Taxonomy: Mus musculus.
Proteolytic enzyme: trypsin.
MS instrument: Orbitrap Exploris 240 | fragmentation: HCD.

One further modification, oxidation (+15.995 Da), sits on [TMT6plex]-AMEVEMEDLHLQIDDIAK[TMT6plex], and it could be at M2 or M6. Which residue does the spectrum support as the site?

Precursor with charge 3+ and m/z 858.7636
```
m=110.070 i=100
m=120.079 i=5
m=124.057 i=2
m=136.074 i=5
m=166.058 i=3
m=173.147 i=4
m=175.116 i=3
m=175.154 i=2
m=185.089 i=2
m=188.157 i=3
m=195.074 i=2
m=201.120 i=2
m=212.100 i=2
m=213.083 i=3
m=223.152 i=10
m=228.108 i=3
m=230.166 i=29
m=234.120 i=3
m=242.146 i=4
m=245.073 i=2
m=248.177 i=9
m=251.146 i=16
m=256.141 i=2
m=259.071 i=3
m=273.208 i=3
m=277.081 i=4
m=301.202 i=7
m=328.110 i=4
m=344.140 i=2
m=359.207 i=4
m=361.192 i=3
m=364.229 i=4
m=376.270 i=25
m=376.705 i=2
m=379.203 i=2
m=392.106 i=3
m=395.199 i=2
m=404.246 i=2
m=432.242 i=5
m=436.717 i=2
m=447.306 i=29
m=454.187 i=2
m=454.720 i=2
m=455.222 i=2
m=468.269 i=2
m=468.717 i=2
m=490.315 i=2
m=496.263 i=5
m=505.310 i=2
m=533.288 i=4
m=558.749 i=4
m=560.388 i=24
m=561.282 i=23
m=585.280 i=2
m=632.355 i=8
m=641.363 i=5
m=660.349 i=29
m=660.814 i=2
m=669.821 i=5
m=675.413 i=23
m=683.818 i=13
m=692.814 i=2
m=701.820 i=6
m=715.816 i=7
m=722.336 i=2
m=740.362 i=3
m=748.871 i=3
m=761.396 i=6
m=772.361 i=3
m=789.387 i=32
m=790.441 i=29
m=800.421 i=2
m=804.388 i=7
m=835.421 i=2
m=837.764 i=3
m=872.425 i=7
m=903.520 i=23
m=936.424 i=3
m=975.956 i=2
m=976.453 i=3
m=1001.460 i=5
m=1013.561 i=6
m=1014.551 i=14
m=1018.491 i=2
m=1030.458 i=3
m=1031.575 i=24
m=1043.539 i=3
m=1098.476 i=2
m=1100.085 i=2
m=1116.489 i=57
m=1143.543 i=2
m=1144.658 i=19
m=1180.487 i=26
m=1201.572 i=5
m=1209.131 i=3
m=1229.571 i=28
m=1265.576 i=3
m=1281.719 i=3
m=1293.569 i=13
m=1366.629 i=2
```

Ion evidence (b(3) at 561.282, b(4) at 660.349 and b(5) at 789.387) fits M6, not M2. It sits on M6: [TMT6plex]-AMEVEM[Oxidation]EDLHLQIDDIAK[TMT6plex].

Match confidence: confident, 99%
Peak labels: 110.070 [imm H], 223.152 [int LH-CO], 230.166 [tag ion], 242.146 [int LQ], 245.073 [int ED], 251.146 [int LH], 259.071 [int EM[Oxidation]-H2O], 273.208 [a(1)], 277.081 [int EM[Oxidation]], 301.202 [b(1)], 344.140 [int IDD], 364.229 [int LHL], 376.270 [y(1)], 379.203 [int HLQ], 392.106 [int M[Oxidation]ED], 404.246 [a(2)], 432.242 [b(2)], 447.306 [y(2)], 533.288 [a(3)], 560.388 [y(3)], 561.282 [b(3)], 632.355 [y(9)-H2O^2], 641.363 [y(9)^2], 660.349 [b(4)], 675.413 [y(4)], 715.816 [b(10)^2], 761.396 [a(5)], 772.361 [b(11)^2], 789.387 [b(5)], 790.441 [y(5)], 872.425 [b(6)-CH4SO], 903.520 [y(6)], 936.424 [b(6)], 1001.460 [b(7)-CH4SO], 1013.561 [y(7)-H2O], 1014.551 [y(7)-NH3], 1031.575 [y(7)], 1116.489 [b(8)-CH4SO], 1144.658 [y(8)], 1180.487 [b(8)], 1229.571 [b(9)-CH4SO], 1265.576 [a(9)], 1281.719 [y(9)], 1293.569 [b(9)], 1366.629 [b(10)-CH4SO]